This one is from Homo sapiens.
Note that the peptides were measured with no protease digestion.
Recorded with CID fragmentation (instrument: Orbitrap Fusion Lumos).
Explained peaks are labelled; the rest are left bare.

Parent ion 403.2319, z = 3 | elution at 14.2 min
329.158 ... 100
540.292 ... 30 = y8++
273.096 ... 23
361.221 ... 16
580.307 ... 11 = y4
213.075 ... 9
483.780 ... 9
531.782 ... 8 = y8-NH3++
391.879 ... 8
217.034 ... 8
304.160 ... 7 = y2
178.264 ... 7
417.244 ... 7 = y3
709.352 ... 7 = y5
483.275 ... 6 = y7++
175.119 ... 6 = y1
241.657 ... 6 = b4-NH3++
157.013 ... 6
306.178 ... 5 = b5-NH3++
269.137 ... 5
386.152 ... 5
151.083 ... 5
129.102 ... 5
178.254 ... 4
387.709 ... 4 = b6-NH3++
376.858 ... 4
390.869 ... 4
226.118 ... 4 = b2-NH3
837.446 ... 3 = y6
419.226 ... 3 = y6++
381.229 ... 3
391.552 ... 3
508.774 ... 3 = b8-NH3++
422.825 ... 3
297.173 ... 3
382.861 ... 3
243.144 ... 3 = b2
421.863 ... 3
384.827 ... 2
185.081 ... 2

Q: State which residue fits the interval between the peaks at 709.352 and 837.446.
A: For a gap of 128.094, the match is lysine (K), with residue mass 128.095.

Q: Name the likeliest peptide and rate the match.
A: KNKKEYIER
Confidence: 0.99
Close rivals: n/a

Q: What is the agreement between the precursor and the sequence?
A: The calculated m/z equals 403.2313; accordingly, the error equals +1.5 ppm.